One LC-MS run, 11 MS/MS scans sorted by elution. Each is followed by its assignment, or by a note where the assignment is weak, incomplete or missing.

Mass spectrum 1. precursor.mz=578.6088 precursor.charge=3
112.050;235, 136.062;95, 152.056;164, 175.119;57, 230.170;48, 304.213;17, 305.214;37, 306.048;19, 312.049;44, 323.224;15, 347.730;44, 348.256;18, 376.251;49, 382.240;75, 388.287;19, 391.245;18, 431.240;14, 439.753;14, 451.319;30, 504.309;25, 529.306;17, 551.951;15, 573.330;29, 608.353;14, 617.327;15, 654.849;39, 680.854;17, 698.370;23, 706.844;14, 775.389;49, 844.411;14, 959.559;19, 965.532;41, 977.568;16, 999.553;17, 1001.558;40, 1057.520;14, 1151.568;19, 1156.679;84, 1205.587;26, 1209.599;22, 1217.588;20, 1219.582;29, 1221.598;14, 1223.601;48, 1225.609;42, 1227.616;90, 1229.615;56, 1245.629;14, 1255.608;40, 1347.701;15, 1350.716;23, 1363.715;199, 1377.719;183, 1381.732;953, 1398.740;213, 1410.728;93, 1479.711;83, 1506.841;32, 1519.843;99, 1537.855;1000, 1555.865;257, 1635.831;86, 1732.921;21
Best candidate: (tmtpro)-AQS(ph)SDS(ph)SK(tmtpro)R (leaning)
Fragment assignments:
175.119	y1
304.213	y2(2+)
305.214	intact tag
347.730	y3(2+)
348.256	a1
376.251	b1
382.240	y4-H3PO4(2+)
439.753	y5-H3PO4(2+)
504.309	b2
573.330	b3-H3PO4
775.389	b5-H3PO4
965.532	y6-H3PO4

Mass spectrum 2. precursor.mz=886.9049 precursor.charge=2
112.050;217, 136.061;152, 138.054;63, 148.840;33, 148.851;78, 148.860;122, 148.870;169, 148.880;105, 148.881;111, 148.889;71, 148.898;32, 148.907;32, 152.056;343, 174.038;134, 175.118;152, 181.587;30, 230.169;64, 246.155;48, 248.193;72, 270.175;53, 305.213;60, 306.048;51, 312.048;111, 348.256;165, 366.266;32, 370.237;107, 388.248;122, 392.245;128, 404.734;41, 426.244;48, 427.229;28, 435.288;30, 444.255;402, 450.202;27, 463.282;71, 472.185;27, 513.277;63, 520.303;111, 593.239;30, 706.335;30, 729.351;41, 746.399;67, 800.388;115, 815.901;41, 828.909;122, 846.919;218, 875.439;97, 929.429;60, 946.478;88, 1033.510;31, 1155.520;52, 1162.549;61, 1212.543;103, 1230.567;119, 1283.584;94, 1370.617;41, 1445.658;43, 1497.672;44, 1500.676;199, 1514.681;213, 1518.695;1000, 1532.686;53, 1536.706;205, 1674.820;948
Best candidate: (tmtpro)-SAGPEEASES(ph)PTAR (confident)
Elemental formula: C63[13C]7H115N18[15N]2O31P
Precursor mass error: +0.1 ppm
Explained intensity: 25%
Protein: BCL-6 corepressor-like protein 1 (Bcorl1, A2AQH4)
Protein positions: 1465-1478
Organism: Mus musculus
Order not fixed by the main ion series: P4-E5, P11-T12
Fragment assignments:
175.118	y1
246.155	y2
305.213	intact tag
392.245	b1
426.244	y4-H2O
427.229	y4-NH3
435.288	a2
444.255	y4
463.282	b2
513.277	y5-H3PO4
520.303	b3
593.239	y5-H2O
729.351	y7-H3PO4
746.399	b5
800.388	y8-H3PO4
875.439	b6
929.429	y9-H3PO4
946.478	b7
1033.510	b8
1155.520	y11-H3PO4
1162.549	b9
1212.543	y12-H3PO4
1283.584	y13-H3PO4

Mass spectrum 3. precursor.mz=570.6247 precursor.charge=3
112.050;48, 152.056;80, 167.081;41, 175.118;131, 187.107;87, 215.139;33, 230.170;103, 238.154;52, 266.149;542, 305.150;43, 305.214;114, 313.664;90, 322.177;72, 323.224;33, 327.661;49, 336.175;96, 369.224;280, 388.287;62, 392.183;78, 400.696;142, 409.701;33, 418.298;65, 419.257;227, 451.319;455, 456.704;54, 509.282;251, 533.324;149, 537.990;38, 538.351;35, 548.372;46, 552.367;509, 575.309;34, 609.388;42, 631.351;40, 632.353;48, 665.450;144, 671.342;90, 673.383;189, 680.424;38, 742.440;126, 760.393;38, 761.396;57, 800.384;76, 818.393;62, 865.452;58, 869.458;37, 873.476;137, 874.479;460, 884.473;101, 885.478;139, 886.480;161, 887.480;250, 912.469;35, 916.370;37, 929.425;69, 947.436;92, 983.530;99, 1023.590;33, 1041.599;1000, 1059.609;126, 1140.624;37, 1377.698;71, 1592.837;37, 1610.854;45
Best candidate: (tmtpro)-NS(ph)SNEELTK(tmtpro) (tentative); or (tmtpro)-NSS(ph)NEELTK(tmtpro) (doubtful)
Same sequence; the site is what is uncertain.
Protein: F-BAR domain only protein 2 (Fcho2, Q3UQN2)
Protein positions: 401-409
Organism: Mus musculus
Fragment assignments, taking the likeliest candidate:
305.214	intact tag
419.257	b1
451.319	y1
552.367	y2
575.309	b3-H3PO4
665.450	y3
818.393	b5-H3PO4
916.370	b5
947.436	b6-H3PO4

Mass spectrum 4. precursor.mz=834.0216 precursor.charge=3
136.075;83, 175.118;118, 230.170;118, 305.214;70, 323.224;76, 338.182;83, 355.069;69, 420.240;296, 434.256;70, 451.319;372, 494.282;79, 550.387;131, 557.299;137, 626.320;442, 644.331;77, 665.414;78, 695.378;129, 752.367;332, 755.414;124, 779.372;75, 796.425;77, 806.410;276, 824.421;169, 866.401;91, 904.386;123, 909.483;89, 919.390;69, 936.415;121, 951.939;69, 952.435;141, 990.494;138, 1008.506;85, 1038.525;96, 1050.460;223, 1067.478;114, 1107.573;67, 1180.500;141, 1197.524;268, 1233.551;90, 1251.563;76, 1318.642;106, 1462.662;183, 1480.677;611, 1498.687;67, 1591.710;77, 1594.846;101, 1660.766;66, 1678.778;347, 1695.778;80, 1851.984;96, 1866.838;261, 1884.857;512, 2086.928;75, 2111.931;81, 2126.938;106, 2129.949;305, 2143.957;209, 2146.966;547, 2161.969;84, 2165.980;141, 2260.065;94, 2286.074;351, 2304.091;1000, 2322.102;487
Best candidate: (tmtpro)-DHS(ph)PTPSVFNS(ph)DEERYR (leaning); or (tmtpro)-DHSPT(ph)PSVFNS(ph)DEERYR (doubtful)
Same sequence; the site is what is uncertain.
Protein: Pre-mRNA 3'-end-processing factor FIP1 (Fip1l1, Q9D824)
Protein positions: 477-493
Organism: Mus musculus
Fragment assignments, taking the likeliest candidate:
136.075	imm. Y
175.118	y1
305.214	intact tag
338.182	y2
420.240	b1
494.282	y3
557.299	b2
626.320	b3-H3PO4
752.367	y5
824.421	b5-H3PO4
904.386	b5-H2O
936.415	y7-H3PO4
1008.506	b7-H3PO4
1050.460	y8-H3PO4
1107.573	b8-H3PO4
1197.524	y9-H3PO4
1480.677	y12-H3PO4
1678.778	y14-H3PO4

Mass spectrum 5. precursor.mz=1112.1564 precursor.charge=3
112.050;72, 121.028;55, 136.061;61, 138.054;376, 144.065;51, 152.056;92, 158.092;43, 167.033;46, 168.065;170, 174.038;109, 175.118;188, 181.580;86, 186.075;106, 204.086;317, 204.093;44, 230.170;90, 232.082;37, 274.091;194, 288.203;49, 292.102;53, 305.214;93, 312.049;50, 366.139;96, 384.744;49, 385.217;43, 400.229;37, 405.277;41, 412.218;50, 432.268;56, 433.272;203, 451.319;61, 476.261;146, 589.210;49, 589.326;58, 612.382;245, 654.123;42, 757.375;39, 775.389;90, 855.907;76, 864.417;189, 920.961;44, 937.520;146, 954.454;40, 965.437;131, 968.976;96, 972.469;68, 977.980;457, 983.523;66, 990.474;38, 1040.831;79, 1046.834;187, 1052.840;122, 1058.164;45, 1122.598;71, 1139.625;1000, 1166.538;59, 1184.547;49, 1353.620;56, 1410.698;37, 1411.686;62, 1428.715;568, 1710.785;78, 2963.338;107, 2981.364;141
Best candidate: (tmtpro)-QSS(ph)GEQS(ph)PDGGLPSDSSDGQGERPLNLR (tentative); or (tmtpro)-QS(ph)SGEQS(ph)PDGGLPSDSSDGQGERPLNLR (doubtful)
Same sequence; the site is what is uncertain.
Protein: NGFI-A-binding protein 1 (Nab1, Q61122)
Protein positions: 399-426
Organism: Mus musculus
Fragment assignments, taking the likeliest candidate:
158.092	y1-NH3
175.118	y1
288.203	y2
305.214	intact tag
384.744	y6(2+)
385.217	y3-NH3
405.277	a1
433.272	b1
589.210	internal PSDSSD
589.326	b3-H3PO4
612.382	y5
775.389	b5-H3PO4
855.907	y16-NH3(2+)
864.417	y16(2+)
920.961	y17(2+)
937.520	y8-NH3
968.976	y19-H2O(2+)
977.980	y19(2+)
1122.598	y10-NH3
1139.625	y10
1410.698	y13-H2O
1411.686	y13-NH3
1428.715	y13

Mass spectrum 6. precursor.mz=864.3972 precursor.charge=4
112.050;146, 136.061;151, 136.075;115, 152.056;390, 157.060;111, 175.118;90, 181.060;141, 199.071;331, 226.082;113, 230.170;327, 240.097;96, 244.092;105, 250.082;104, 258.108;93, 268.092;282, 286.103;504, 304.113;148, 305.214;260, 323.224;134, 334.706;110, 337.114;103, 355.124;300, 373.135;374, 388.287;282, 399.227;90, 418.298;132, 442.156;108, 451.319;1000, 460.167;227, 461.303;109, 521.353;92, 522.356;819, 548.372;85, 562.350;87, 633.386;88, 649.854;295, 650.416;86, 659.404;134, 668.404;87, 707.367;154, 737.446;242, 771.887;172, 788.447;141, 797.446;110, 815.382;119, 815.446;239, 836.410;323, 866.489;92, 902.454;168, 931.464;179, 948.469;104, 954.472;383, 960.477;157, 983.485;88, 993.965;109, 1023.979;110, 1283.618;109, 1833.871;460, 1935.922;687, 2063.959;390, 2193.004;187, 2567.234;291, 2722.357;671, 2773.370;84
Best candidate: (ac)-SSSSSSSPK(tmtpro)EET(ph)YEEDREFESQAK(tmtpro) (tentative); or (ac)-SSSSSSS(ph)PK(tmtpro)EETYEEDREFESQAK(tmtpro) (doubtful); or (ac)-SSSS(ph)SSSPK(tmtpro)EETYEEDREFESQAK(tmtpro) (doubtful)
Same sequence; the site is what is uncertain.
Fragment assignments, taking the likeliest candidate:
136.075	imm. Y
199.071	b2-H2O
286.103	b3-H2O
304.113	b3
305.214	intact tag
373.135	b4-H2O
451.319	y1
460.167	b5-H2O
522.356	y2
633.386	y3-NH3
649.854	y8(2+)
650.416	y3
659.404	internal PK(tmtpro)E
707.367	y9(2+)
737.446	y4
771.887	y10(2+)
788.447	internal PK(tmtpro)EE
836.410	y11(2+)
866.489	y5
1023.979	y14-H3PO4(2+)

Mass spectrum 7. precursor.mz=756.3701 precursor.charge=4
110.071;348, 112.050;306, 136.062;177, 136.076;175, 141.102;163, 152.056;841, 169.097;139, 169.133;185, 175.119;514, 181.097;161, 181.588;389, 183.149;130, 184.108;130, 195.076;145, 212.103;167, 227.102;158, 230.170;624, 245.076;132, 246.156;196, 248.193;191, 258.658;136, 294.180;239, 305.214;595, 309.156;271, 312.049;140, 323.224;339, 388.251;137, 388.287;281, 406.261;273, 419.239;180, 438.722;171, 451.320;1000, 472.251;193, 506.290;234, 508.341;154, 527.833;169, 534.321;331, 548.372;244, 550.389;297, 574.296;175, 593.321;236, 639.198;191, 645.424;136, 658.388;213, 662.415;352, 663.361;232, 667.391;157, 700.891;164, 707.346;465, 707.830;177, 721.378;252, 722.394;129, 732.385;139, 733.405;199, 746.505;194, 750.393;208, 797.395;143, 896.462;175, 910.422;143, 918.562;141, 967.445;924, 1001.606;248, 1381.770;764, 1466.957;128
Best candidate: (tmtpro)-TQESC(cam)GIAPLT(ph)PSQS(ph)PK(tmtpro)PEAR (tentative); or (tmtpro)-TQESC(cam)GIAPLTPS(ph)QS(ph)PK(tmtpro)PEAR (doubtful); or (tmtpro)-TQESC(cam)GIAPLT(ph)PS(ph)QSPK(tmtpro)PEAR (doubtful)
Same sequence; the site is what is uncertain.
Protein: Heat shock 70 kDa protein 12B (Hspa12b, Q9CZJ2)
Protein positions: 32-52
Organism: Mus musculus
Fragment assignments, taking the likeliest candidate:
175.119	y1
246.156	y2
305.214	intact tag
406.261	b1
472.251	y4
534.321	b2
663.361	b3
722.394	a4
732.385	b4-H2O
750.393	b4
910.422	b5
967.445	b6
1001.606	y6

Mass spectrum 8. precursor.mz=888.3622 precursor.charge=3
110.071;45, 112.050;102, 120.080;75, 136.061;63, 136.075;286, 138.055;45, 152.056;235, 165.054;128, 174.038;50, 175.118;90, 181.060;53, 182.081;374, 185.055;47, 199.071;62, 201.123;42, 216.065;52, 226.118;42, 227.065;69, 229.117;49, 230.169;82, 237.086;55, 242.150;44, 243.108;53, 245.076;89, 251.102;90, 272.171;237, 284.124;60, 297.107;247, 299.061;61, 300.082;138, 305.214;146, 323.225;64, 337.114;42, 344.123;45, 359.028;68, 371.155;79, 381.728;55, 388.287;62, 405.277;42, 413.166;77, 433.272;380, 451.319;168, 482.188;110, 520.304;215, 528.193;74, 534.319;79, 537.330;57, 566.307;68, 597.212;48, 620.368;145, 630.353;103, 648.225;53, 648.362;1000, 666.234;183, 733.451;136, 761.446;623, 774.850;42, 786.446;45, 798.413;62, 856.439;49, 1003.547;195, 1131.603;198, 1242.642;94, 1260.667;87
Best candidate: (tmtpro)-QSQIQNQQS(ph)S(ph)DLDSDVEDY (doubtful); or (tmtpro)-QSQIQNQQSS(ph)DLDS(ph)DVEDY (doubtful); or (tmtpro)-QSQIQNQQS(ph)SDLDS(ph)DVEDY (doubtful)
Same sequence; the site is what is uncertain.
Protein: DNA ligase 1 (Lig1, P37913)
Protein positions: 898-916
Organism: Mus musculus
Fragment assignments, taking the likeliest candidate:
136.075	imm. Y
182.081	y1
201.123	internal DL-CO
227.065	internal ED-H2O
229.117	internal DL
242.150	internal QI
243.108	internal QN
245.076	internal ED
297.107	y2
305.214	intact tag
405.277	a1
433.272	b1
520.304	b2
620.368	a3
630.353	b3-H2O
648.362	b3
733.451	a4
761.446	b4
1003.547	b6
1131.603	b7
1242.642	b8-NH3

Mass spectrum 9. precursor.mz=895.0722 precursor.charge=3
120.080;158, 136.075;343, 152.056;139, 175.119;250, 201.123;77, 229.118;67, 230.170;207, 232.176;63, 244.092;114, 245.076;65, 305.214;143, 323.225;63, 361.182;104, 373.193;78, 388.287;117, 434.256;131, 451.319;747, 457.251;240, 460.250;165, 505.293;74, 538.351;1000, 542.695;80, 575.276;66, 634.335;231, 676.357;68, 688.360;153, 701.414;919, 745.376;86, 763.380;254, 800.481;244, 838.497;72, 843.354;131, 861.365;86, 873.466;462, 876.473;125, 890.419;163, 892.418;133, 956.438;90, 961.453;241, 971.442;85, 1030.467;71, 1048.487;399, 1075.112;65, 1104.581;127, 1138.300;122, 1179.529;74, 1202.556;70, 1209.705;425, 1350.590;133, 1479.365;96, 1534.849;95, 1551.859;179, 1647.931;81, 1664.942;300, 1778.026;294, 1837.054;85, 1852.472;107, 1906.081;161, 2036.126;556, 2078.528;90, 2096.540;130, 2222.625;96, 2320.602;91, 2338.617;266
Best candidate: (tmtpro)-SQS(ph)SSLLDMGNMSASDLDVADR (tentative); or (tmtpro)-S(ph)QSSSLLDMGNMSASDLDVADR (doubtful); or (tmtpro)-SQSS(ph)SLLDMGNMSASDLDVADR (doubtful)
Same sequence; the site is what is uncertain.
Protein: Exocyst complex component 1 (Exoc1, Q8R3S6)
Protein positions: 487-508
Organism: Mus musculus
Fragment assignments, taking the likeliest candidate:
175.119	y1
305.214	intact tag
361.182	y3
460.250	y4
575.276	y5
676.357	b4-H3PO4
688.360	y6
843.354	b5-H2O
861.365	b5
876.473	b6-H3PO4
890.419	y8
956.438	b6-H2O
961.453	y9
1048.487	y10
1104.581	b8-H3PO4
1179.529	y11
1202.556	b8
1350.590	y13

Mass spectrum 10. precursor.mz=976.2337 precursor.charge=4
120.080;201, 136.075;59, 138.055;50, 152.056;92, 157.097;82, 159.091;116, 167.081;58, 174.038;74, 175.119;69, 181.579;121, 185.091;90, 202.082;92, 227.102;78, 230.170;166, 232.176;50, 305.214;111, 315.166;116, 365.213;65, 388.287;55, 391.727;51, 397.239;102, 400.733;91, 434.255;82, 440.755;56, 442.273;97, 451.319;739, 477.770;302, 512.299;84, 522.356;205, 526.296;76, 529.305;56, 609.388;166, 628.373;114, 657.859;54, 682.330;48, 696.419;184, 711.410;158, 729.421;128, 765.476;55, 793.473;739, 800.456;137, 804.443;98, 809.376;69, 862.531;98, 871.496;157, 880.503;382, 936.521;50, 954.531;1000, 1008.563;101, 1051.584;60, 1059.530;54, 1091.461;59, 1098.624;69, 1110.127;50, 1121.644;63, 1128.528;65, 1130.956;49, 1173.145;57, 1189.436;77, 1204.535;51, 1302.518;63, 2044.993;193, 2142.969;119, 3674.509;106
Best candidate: (tmtpro)-HSVTAAT(ph)PPPS(ph)PTSGESGDLLSNLLQSPSSAK(tmtpro) (leaning); or (tmtpro)-HSVTAAT(ph)PPPSPTS(ph)GESGDLLSNLLQSPSSAK(tmtpro) (doubtful); or (tmtpro)-HSVTAAT(ph)PPPSPTSGES(ph)GDLLSNLLQSPSSAK(tmtpro) (doubtful); or (tmtpro)-HSVTAAT(ph)PPPSPT(ph)SGESGDLLSNLLQSPSSAK(tmtpro) (doubtful)
Same sequence; the site is what is uncertain.
Protein: Exportin-6 (Xpo6, Q924Z6)
Protein positions: 198-229
Organism: Mus musculus
Fragment assignments, taking the likeliest candidate:
157.097	internal SP-CO
167.081	internal SP-H2O
185.091	internal SP
202.082	internal SN
305.214	intact tag
315.166	internal LSN
365.213	b4(2+)
391.727	b5-H2O(2+)
397.239	y5(2+)
400.733	b5(2+)
440.755	y6(2+)
442.273	b1
451.319	y1
477.770	b7-H3PO4(2+)
522.356	y2
526.296	b8-H3PO4(2+)
529.305	b2
609.388	y3
628.373	b3
696.419	y4
711.410	b4-H2O
729.421	b4
793.473	y5
800.456	b5
871.496	b6
880.503	y6
954.531	b7-H3PO4
1008.563	y7
1051.584	b8-H3PO4
1121.644	y8
1128.528	b20-H3PO4(2+)
2142.969	b19-H3PO4

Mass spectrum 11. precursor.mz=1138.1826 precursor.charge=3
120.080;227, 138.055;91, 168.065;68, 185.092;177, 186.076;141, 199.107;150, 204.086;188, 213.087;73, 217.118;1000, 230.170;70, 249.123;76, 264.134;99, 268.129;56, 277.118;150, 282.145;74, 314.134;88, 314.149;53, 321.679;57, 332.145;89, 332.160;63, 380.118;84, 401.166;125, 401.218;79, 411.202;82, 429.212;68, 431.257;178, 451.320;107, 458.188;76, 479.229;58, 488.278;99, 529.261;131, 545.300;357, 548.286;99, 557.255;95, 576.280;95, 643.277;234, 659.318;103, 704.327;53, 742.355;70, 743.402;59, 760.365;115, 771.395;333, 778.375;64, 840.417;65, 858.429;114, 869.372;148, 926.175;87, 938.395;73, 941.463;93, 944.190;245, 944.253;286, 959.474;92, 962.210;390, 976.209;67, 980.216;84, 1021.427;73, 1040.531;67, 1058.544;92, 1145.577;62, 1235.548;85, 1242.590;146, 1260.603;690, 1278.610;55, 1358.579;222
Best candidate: (tmtpro)-GS(ph)GGPESTVSDPPSFFTTPTSDGVFELDPT (fairly confident)
Elemental formula: C141[13C]7H220N31[15N]2O57P
Precursor mass error: +0.5 ppm
Explained intensity: 62%
Order not fixed by the main ion series: G1-G4, P5-E6, S7-D11, P12-L27, P29-T30
Fragment assignments:
120.080	imm. F
185.092	internal PS
199.107	y2-H2O
213.087	internal DP
217.118	y2
249.123	internal FT
264.134	internal PPS-H2O
277.118	internal FE
282.145	internal PPS
314.134	y3-H2O
314.149	internal PSF-H2O
332.145	y3
332.160	internal PSF
401.166	internal PTSD
429.212	internal PPSF
431.257	b2-H3PO4
458.188	internal PTSDG
479.229	internal PSFF
488.278	b3-H3PO4
545.300	b4-H3PO4
557.255	internal PTSDGV
576.280	internal PPSFF
643.277	b4
771.395	b6-H3PO4
858.429	b7-H3PO4
869.372	b6
938.395	b7-H2O
959.474	b8-H3PO4
1058.544	b9-H3PO4
1145.577	b10-H3PO4
1260.603	b11-H3PO4
1358.579	b11

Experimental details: The sample analysed here came from Mus musculus. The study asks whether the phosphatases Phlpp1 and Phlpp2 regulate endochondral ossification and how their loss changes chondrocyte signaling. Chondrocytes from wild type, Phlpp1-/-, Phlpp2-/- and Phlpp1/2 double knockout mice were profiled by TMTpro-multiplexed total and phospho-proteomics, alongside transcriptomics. Experimental condition: material: chondrocytes; extract: phosphopeptide enriched (Fe-NTA); fraction: 01. Enzymatic digestion was performed using trypsin. The instrument was Orbitrap Fusion Lumos.